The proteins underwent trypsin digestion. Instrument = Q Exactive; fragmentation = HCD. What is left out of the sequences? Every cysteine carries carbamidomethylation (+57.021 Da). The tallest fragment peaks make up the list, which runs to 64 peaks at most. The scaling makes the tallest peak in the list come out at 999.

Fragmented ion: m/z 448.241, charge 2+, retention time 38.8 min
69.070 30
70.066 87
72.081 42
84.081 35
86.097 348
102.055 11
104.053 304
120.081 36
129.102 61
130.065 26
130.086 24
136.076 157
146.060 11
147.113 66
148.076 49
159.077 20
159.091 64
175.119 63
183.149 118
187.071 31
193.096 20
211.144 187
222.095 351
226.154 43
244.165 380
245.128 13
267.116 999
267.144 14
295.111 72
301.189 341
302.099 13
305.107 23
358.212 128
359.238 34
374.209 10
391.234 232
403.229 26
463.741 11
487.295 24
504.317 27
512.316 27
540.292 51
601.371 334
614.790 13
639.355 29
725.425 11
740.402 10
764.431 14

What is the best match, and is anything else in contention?
MYPIFPK
Confidence in the match: firm, 99%

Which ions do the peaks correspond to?
mz,ion
267.116,a2
244.165,y2
86.097,Imm-L/I
301.189,y5++
601.371,y5
104.053,Imm-M
391.234,y3
211.144,int. PI
136.076,Imm-Y
358.212,int. PIF
183.149,int. PI-CO
70.066,Imm-P
295.111,b2
147.113,y1
129.102,y1-H2O
226.154,y2-H2O
120.081,Imm-F
84.081,Imm-K-NH3
504.317,y4
130.086,y1-NH3
487.295,y4-NH3
764.431,y6
245.128,int. FP
374.209,y3-NH3
Looks chimeric with: IGEDWTVHLDR/3 at m/z 447.56, with y1 175.119, y3 403.229, y4 540.292, y5 639.355, y6 740.402